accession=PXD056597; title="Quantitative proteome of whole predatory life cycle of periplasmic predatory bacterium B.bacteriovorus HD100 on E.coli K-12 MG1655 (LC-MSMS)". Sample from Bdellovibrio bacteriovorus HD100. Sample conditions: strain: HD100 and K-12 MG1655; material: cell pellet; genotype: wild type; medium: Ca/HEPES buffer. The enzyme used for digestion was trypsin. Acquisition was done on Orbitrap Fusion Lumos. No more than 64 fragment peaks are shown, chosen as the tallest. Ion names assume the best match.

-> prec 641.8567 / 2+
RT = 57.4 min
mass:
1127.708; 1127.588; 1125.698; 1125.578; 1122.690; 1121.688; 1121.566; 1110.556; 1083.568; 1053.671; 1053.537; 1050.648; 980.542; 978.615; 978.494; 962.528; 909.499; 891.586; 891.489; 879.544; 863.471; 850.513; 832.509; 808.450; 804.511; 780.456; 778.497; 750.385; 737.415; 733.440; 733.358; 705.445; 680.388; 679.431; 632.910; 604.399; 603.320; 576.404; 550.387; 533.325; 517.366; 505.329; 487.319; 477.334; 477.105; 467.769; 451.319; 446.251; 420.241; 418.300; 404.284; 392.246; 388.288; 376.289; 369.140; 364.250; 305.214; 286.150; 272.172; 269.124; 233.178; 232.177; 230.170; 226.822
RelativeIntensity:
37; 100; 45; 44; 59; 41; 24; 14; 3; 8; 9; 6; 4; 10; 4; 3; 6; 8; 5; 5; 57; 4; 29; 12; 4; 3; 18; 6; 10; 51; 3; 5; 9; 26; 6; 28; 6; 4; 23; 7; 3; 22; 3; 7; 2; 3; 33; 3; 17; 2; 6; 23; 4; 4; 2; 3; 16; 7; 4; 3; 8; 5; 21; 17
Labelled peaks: 603.320 [y6], 750.385 [y7], 863.471 [y8], 420.241 [b1], 533.325 [b2], 680.388 [b3], 737.415 [b4], 808.450 [b5], 909.499 [b6], 980.542 [b7], 286.150 [y2-NH3], 733.358 [y7-NH3], 891.489 [b6-H2O], 962.528 [b7-H2O], 392.246 [a1], 505.329 [a2], 780.456 [a5], 305.214 [whole tag]
Top candidate: [+304.2071]-DLFGATAQR 0.99
PTMs: a TMTpro tag on the N-terminus | Chemical formula: C50[13C]7H92N14[15N]2O17 | Mass error: -1.0 ppm | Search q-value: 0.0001 | Observed mass: 1281.699 Da | Stretches of unproven order: Q8-R9